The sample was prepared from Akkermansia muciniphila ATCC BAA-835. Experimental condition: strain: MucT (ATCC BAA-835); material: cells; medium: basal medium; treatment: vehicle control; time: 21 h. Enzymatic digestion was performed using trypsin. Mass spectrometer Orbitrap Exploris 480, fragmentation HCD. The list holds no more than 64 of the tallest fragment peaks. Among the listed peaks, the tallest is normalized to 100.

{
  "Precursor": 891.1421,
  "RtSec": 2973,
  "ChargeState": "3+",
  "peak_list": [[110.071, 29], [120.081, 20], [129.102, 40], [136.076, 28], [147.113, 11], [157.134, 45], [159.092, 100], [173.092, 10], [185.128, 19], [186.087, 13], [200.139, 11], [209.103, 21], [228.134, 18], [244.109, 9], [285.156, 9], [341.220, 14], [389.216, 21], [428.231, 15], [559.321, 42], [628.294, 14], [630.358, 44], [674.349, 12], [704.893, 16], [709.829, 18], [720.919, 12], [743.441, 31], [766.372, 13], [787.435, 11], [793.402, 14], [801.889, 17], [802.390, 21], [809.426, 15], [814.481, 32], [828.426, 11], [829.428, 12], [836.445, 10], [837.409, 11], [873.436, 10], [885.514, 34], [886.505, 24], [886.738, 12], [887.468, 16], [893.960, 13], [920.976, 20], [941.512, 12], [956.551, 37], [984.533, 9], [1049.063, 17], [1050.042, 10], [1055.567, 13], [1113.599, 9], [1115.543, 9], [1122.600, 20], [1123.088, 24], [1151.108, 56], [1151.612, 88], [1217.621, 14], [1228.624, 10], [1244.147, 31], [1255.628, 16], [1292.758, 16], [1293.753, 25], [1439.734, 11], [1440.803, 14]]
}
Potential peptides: {"AIWGFN(-nh3)GTERPGAVYLAAALAGLNQK": "likely"}
Measured neutral mass: 2670.404 Da
Peaks accounted for: y1 at 147.113; y3 at 389.216; y5 at 559.321; y6 at 630.358; y7 at 743.441; y8 at 814.481; y9 at 885.514; y10 at 956.551; y21²⁺ at 1049.063; y22²⁺ at 1122.600; y23²⁺ at 1151.108; y24²⁺ at 1244.147; b2 at 185.128; b4 at 428.231; b10 at 1115.543; b14 at 1439.734; b15²⁺ at 801.889; b17²⁺ at 893.960; y1-H2O at 129.102; y22-H2O²⁺ at 1113.599; a2 at 157.134; int(LN-CO) at 200.139; int(LN) at 228.134; int(WG) at 244.109; int(GLN) at 285.156; Imm-F at 120.081; Imm-Y at 136.076; Imm-W at 159.092; b15²⁺ isotope at 802.390; y23²⁺ isotope at 1151.612